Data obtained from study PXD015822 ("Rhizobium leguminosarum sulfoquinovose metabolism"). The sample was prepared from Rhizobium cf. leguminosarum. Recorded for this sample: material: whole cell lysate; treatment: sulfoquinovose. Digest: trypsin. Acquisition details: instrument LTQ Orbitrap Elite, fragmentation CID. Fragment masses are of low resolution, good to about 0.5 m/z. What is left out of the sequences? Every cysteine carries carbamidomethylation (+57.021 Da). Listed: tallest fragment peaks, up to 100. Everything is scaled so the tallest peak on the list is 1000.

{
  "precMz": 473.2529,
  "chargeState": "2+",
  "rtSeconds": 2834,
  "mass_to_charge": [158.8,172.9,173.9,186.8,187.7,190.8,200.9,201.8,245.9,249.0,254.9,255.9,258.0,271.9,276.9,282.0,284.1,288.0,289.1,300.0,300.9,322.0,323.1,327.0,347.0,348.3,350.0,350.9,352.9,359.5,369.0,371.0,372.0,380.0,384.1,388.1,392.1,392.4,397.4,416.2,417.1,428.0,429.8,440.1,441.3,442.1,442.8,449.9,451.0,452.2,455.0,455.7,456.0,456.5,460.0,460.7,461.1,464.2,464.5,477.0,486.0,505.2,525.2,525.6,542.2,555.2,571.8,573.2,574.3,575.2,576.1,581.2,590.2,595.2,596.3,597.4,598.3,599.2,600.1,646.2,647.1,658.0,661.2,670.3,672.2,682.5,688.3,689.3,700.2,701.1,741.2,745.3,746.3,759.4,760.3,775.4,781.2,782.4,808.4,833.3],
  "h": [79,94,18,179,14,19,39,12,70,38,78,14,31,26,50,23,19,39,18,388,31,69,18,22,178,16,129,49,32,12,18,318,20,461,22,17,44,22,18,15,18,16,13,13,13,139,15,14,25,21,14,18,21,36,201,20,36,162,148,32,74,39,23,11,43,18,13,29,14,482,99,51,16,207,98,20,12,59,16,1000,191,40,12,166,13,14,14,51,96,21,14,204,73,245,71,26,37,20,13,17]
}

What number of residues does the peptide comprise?
9 amino acid residues.

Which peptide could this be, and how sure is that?
DALADITAR (0.99)

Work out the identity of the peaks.
y2 245.9, y3 347.0, y4 460.0, y5 575.2, y5^2 288.0, y6 646.2, y7 759.4, y7^2 380.0, b2 186.8, b3 300.0, b4 371.0, b5 486.0, b6 599.2, b7 700.2, y4-18 442.1, b3-18 282.0, b4-18 352.9, b6-18 581.2, a2 158.8, a3 271.9, precursor-18^2 464.2, b4 iso1 372.0, y5 iso1 576.1, b6 iso1 600.1, y6 iso1 647.1, b7 iso1 701.1, y7 iso1 760.3

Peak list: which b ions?
b2, b3, b4, b5, b6 and b7.